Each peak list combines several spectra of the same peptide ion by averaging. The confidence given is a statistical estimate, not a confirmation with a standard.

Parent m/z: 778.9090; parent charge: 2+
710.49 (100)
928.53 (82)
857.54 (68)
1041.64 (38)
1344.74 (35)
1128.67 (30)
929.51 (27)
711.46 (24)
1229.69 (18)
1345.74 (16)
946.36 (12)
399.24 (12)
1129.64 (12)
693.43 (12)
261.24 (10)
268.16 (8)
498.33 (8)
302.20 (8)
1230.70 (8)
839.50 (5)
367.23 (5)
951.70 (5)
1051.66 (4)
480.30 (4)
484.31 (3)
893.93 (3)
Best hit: LVDTSLAFPGFFSR, very strong, 99%
Monoisotopic mass: 1555.8035 Da; Intensity explained: 87%
Annotation: 498.33: b(5)-H2O, 693.43: y(6)-NH3, 710.49: y(6), 711.46: y(6) M+1, 839.50: y(7)-H2O, 857.54: y(7), 928.53: y(8), 929.51: y(8) M+1, 1041.64: y(9), 1128.67: y(10), 1129.64: y(10) M+1, 1229.69: y(11), 1230.70: y(11) M+1, 1344.74: y(12), 1345.74: y(12) M+1

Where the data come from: Sampled organism(s): Zea mays. Fragmented by HCD. Expect fragment mass errors of up to 0.5 m/z.